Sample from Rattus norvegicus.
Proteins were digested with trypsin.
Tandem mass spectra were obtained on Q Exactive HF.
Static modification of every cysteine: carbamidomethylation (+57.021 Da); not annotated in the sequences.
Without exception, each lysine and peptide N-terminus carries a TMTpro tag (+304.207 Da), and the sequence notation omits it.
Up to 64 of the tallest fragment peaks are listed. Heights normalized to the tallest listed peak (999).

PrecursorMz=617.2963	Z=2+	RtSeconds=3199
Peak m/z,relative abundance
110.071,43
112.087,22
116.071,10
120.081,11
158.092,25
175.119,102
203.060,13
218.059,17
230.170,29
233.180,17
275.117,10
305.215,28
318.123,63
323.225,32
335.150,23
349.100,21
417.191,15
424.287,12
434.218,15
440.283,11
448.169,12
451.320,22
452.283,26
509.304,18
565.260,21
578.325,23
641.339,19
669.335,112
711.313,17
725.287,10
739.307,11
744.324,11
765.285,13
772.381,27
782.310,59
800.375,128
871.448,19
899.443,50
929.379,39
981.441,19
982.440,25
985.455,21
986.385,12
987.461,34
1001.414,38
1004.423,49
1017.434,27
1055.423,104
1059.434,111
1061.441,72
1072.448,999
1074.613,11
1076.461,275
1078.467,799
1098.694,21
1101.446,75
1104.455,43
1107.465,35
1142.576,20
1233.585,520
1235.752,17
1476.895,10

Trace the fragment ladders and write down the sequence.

Precursor at m/z 617.2963 and 2+, hence neutral mass 1232.578 Da.

From the C-terminus, the y series, with water plus one proton (19.018) as its origin:
y1 175.119: +156.101 = R
y2 335.150: +160.031 = C(+57.02)
y3 434.218: +99.068 = V
y4 565.260: +131.042 = M
y5 725.287: +160.027 = C(+57.02)
y6 782.310: +57.023 = G
How far from the last y ion to MH+? 451.28 = F with the terminal +304.21

b ladder as read from the N-terminus, with a proton (1.007) as the base:
b1 452.283: +451.276 = F with the terminal +304.21
b2 509.304: +57.021 = G
b3 669.335: +160.031 = C(+57.02)
b4 800.375: +131.040 = M
b5 899.443: +99.068 = V
Taking water and the last b ion from MH+ leaves 316.13 = possibly C(+57.02) + R (order not shown)

Assigned peptide FGCMVCR, theoretical mass 1232.579 Da.

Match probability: 0.99
Explained peaks: 112.087 imm R-NH3, 120.081 imm F, 158.092 y1-NH3, 175.119 y1, 305.215 whole tag, 318.123 y2-NH3, 335.150 y2, 417.191 y3-NH3, 424.287 a1, 434.218 y3, 452.283 b1, 509.304 b2, 565.260 y4, 641.339 a3, 669.335 b3, 725.287 y5, 765.285 y6-NH3, 772.381 a4, 782.310 y6, 800.375 b4, 871.448 a5, 899.443 b5, 1233.585 parent